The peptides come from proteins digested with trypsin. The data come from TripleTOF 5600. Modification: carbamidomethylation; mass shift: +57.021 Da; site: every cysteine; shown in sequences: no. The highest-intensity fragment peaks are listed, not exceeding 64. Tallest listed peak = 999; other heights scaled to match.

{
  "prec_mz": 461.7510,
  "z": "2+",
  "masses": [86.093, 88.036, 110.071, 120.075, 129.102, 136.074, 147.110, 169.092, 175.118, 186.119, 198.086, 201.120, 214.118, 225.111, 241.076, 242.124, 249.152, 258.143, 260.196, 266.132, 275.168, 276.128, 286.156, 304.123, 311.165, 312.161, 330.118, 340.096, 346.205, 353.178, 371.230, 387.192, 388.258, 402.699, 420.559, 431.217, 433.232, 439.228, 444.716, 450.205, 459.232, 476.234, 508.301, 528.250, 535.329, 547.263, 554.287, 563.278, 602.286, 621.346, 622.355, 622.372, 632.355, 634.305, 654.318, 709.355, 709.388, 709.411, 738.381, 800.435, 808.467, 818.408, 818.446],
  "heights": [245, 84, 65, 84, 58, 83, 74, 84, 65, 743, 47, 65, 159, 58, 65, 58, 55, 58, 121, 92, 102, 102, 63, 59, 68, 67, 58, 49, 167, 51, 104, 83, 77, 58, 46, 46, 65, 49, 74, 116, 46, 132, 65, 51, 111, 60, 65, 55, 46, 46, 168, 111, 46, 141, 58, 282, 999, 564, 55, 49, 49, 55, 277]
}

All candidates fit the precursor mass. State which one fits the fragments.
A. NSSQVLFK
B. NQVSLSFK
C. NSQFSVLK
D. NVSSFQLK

Answer: D

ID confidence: 99%
Annotated peaks: 129.102 [y1-18], 147.110 [y1], 214.118 [b2], 260.196 [y2], 371.230 [y3-17], 388.258 [y3], 535.329 [y4], 622.355 [y5], 709.388 [y6], 808.467 [y7]